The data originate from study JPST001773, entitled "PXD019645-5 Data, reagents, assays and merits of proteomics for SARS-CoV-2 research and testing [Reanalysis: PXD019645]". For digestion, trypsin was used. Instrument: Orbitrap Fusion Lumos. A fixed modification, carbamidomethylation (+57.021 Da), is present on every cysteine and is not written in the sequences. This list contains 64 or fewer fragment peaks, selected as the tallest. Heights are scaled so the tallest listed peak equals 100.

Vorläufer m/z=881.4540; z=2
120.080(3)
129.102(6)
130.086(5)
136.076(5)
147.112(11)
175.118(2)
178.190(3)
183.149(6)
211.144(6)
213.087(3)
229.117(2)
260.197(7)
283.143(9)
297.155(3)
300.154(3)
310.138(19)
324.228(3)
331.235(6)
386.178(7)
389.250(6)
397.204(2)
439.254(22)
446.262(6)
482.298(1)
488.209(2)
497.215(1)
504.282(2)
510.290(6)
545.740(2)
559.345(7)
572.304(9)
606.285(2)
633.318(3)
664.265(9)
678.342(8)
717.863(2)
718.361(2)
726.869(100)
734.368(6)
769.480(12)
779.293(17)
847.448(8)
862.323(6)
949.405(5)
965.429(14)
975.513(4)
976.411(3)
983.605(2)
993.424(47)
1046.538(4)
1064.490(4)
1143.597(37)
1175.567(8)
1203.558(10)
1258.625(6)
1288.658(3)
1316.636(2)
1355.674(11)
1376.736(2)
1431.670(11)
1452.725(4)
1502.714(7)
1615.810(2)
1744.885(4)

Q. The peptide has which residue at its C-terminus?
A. K, lysine.

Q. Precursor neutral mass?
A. Result 1760.893 Da; calc: (m/z − 1.00728) × 2.

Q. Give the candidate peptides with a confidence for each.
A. RNDYDDTIPILDALK 99%

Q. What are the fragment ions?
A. 129.102 (y1-H2O), 130.086 (y1-NH3), 136.076 (Y immonium), 147.112 (y1), 260.197 (y2), 300.154 (internal LDA), 324.228 (internal IPI), 331.235 (y3), 386.178 (b3), 439.254 (internal PILD), 446.262 (y4), 488.209 (b8-H2O^2), 497.215 (b8^2), 510.290 (internal PILDA), 545.740 (b9^2), 559.345 (y5), 664.265 (b5), 769.480 (y7), 779.293 (b6), 862.323 (b7-H2O), 965.429 (a8), 976.411 (b8-NH3), 983.605 (y9), 993.424 (b8), 1175.567 (a10), 1203.558 (b10), 1288.658 (a11), 1316.636 (b11), 1376.736 (y12), 1431.670 (b12), 1502.714 (b13), 1615.810 (b14)